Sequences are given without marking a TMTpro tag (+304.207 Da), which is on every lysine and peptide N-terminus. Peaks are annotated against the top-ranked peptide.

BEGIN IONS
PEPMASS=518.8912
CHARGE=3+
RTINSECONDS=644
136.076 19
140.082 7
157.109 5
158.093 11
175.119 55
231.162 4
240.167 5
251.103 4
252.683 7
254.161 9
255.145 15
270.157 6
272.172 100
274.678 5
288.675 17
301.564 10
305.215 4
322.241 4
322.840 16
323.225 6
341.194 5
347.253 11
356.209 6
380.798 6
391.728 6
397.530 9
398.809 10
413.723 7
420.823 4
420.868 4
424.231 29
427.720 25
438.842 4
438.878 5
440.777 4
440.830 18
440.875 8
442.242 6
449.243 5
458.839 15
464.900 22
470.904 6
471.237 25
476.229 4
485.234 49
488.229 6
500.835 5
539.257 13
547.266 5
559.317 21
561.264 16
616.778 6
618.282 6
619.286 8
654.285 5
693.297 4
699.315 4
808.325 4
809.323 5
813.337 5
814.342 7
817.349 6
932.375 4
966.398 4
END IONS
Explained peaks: {"175.119": "y1", "272.172": "y2", "231.162": "b1^2", "288.675": "b2^2", "427.720": "b4^2", "485.234": "b5^2", "157.109": "y1-H2O", "158.093": "y1-NH3", "254.161": "y2-H2O", "255.145": "y2-NH3", "341.194": "y3-H3PO4", "488.229": "y4-H3PO4", "559.317": "b2-NH3", "476.229": "b5-H2O^2", "136.076": "Imm-Y", "305.215": "intact tag"}
Best candidate: RDYDDM[Oxidation]S[Phospho]PR 99%
PTMs: oxidation on M6 and phosphorylation on S7
Error: +0.7 ppm
Source protein: Heterogeneous nuclear ribonucleoprotein K (Hnrnpk, P61979)
Position in protein: 278-286
Protein's organism: Mus musculus
Stretches of unproven order: Y3-D4, M6-S7

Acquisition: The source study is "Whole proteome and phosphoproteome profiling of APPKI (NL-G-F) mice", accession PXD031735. The sample is from Mus musculus. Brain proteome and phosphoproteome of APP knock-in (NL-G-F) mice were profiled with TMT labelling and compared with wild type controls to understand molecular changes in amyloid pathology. Sample details: material: brain. Peptides were produced with trypsin as the protease. Instrument: Q Exactive HF, HCD.